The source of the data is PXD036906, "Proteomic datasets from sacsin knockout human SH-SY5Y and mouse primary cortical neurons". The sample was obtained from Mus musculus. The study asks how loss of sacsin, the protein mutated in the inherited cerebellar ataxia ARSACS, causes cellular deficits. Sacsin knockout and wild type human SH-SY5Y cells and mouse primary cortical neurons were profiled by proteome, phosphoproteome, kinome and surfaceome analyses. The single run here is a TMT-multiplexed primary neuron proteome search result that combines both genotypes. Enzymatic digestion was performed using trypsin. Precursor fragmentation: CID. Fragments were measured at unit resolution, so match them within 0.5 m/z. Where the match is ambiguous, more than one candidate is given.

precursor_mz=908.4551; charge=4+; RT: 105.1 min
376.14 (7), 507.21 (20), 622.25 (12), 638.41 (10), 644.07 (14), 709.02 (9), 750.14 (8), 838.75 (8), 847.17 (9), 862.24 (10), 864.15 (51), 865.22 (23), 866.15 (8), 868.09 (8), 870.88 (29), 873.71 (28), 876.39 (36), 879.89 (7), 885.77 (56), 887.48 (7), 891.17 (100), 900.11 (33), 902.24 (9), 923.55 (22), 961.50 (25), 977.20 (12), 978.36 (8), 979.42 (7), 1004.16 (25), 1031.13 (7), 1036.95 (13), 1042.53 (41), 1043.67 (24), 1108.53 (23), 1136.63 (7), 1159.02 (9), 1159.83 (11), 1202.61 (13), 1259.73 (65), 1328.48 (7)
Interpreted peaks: [(376.14, "y1 +K(+229.16)"), (507.21, "y2 +M"), (622.25, "y3 +D"), (750.14, "y4 +Q"), (864.15, "y5 +N"), (977.20, "y6 +I"), (709.02, "y10++"), (887.48, "y13++ +VEE"), (644.07, "y14+++ +R"), (902.24, "b6"), (1108.53, "b17++"), (1136.63, "b18++ +G"), (885.77, "b21+++ +MNH"), (1042.53, "b25+++"), (847.17, "y5-NH3"), (1328.48, "b10-NH3"), (865.22, "y5 iso1"), (978.36, "y6 iso1")]
Proposed peptides:
- (+229.16)-TLVMLDEQGEQLDRVEEGMNHINQDMK(+229.16) | 0.99
Theoretical neutral mass: 3629.7893 Da
Precursor error: +0.5 ppm
Share of listed intensity explained: 39%
Cleavages seen: 11 of 26
Source protein: Isoform 2 of Synaptosomal-associated protein 25 (Snap25, P60879-2)
Species: Mus musculus
Stretches of unproven order: T1-D6, E7-D13, V15-E17, M19-H21